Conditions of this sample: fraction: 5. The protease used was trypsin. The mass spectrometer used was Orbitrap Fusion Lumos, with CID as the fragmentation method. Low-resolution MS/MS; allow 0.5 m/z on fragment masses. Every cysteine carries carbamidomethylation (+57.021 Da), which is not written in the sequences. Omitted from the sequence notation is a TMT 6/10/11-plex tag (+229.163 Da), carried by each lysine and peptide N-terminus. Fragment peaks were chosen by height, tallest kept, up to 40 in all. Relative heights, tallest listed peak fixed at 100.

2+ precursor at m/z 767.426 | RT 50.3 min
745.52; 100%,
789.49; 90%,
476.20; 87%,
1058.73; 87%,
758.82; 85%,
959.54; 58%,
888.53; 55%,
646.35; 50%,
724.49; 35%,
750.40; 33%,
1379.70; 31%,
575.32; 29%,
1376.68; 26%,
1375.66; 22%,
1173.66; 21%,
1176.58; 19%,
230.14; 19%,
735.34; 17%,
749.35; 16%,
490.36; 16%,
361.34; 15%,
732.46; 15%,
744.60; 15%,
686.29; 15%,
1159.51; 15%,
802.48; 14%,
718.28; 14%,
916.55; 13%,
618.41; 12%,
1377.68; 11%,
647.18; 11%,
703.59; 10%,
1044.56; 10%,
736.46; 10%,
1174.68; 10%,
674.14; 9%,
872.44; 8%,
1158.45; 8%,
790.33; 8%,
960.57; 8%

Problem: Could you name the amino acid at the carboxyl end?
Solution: Lysine, i.e. K.

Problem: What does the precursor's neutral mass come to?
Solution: The value is 1532.837 Da, the product of (m/z − 1.00728) and 2.

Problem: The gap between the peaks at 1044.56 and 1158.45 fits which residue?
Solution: For a gap of 113.89, the match is asparagine (N), with residue mass 114.04.

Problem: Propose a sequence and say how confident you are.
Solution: MDVAVGNQNK, very strong

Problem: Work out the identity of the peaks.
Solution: b1 = 361.34; b2 = 476.20; y2 = 490.36; b3 = 575.32; y3 = 618.41; b4 = 646.35; b4 13C = 647.18; y4 = 732.46; b5 = 745.52; precursor-H2O^2 = 758.82; y5 = 789.49; y5 13C = 790.33; b6 = 802.48; y6 = 888.53; b7 = 916.55; y7 = 959.54; y7 13C = 960.57; b8 = 1044.56; y8 = 1058.73; b9 = 1158.45; y9 = 1173.66; y9 13C = 1174.68